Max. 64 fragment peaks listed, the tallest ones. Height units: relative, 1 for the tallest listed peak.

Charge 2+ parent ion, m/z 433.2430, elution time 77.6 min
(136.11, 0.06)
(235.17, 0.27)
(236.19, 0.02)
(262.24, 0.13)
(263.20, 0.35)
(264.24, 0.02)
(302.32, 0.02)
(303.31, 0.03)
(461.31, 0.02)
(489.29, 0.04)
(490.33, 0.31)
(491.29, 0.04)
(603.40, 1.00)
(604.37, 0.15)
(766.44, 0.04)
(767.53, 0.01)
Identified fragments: 262.24 y2 +SR, 490.33 y4 +LD, 603.40 y5 +L, 766.44 y6 +Y, 263.20 b2 +VY, 489.29 b4 +LL, 235.17 a2, 136.11 imm Y, 491.29 y4 M+1, 767.53 y6 M+1
Leading candidate: VYLLDSR [firm]
Modifications: none | Precursor mass error: +1.1 ppm | Explained intensity: 90% | Bond coverage: 5 of 6 | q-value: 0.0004 | From protein: Dipeptidyl anminopeptidase (B9G79_06675, A0A1Z3N727)

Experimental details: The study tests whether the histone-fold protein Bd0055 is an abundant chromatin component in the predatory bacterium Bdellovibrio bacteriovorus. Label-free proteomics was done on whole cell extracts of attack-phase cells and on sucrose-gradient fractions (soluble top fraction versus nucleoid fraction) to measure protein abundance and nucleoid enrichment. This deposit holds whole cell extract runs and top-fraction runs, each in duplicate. Recorded for this sample: organism: Bdellovibrio bacteriovorus; material: cells; extract: sucrose gradient top fraction (soluble cytosolic proteins); method: LTQ Orbitrap Velos, CID, 120 min stepped gradient. Digestion was done with trypsin. Tandem mass spectra were obtained by CID. Fragment masses are of low resolution, good to about 0.5 m/z.